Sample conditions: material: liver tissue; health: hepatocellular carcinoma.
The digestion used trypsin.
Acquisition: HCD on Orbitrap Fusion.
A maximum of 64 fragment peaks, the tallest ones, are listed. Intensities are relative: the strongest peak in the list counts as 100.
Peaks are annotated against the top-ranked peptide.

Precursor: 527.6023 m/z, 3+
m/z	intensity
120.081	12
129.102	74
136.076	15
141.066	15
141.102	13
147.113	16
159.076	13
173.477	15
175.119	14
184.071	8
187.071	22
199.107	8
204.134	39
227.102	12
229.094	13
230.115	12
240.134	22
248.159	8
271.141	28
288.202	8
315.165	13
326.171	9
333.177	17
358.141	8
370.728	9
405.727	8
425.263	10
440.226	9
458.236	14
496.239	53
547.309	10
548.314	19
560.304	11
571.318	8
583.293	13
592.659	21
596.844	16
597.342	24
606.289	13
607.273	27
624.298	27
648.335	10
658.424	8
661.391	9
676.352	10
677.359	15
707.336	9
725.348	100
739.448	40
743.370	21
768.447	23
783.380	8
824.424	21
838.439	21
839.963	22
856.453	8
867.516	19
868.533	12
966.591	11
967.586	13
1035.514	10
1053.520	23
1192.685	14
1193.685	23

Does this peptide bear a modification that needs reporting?
Yes, report a diglycine remnant of ubiquitin on K4.

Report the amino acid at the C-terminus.
Lysine, i.e. K.

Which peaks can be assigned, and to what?
147.113 -> y1; 204.134 -> y2; 333.177 -> y3; 496.239 -> y4; 624.298 -> y5; 725.348 -> y6; 838.439 -> y7; 1053.520 -> y10; 648.335 -> y11^2; 187.071 -> b2; 743.370 -> b7; 856.453 -> b8; 129.102 -> y1-H2O; 315.165 -> y3-H2O; 606.289 -> y5-H2O; 607.273 -> y5-NH3; 707.336 -> y6-H2O; 1035.514 -> y10-H2O; 159.076 -> a2; 458.236 -> internal-K[+114.0429]GGT; 136.076 -> imm(Y)

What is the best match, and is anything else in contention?
  ADVK[+114.0429]GGTLTQYEGK (99%)

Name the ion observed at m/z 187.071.
That peak, m/z 187.071, is b2: the first 2 residues (AD), charge 1+.

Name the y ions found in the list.
y1, y2, y3, y4, y5, y6, y7, y10 and y11.

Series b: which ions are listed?
b2, b7 and b8.